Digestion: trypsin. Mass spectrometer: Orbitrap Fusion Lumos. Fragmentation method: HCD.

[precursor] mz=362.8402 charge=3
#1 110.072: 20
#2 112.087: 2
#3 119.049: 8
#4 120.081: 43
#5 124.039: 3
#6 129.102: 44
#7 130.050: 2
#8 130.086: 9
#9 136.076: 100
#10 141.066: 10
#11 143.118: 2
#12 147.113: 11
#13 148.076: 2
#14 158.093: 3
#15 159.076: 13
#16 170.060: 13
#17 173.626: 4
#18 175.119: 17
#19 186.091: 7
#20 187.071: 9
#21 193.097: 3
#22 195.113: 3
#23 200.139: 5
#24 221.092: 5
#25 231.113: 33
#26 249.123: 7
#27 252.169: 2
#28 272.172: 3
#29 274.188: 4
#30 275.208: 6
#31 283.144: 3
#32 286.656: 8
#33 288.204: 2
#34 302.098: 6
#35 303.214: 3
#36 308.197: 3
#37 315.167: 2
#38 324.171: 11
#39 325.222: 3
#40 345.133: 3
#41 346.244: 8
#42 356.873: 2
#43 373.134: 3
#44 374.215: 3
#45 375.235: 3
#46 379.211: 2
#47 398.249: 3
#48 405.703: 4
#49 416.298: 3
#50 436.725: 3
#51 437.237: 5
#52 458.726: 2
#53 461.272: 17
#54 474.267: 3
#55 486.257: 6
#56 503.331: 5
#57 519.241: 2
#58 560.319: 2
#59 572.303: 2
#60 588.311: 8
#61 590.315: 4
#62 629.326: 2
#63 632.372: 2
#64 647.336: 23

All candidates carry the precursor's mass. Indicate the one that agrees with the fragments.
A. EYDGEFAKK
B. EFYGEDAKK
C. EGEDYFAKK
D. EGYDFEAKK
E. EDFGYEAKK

Answer: B

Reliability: confident
Labelled peaks:
120.081 immonium F
129.102 y1-H2O+
130.086 y1-NH3+
136.076 immonium Y
147.113 y1+
159.076 internal-GE-CO
173.626 y3++
187.071 internal-GE
193.097 internal-YG-CO
200.139 internal-AK
221.092 internal-YG
249.123 a2+
275.208 y2+
286.656 y5-H2O++
302.098 internal-GED
315.167 y6-H2O++
324.171 y6++
346.244 y3+
373.134 internal-GEDA
405.703 y7++
461.272 y4+
572.303 y5-H2O+
590.315 y5+
629.326 y6-H2O+
647.336 y6+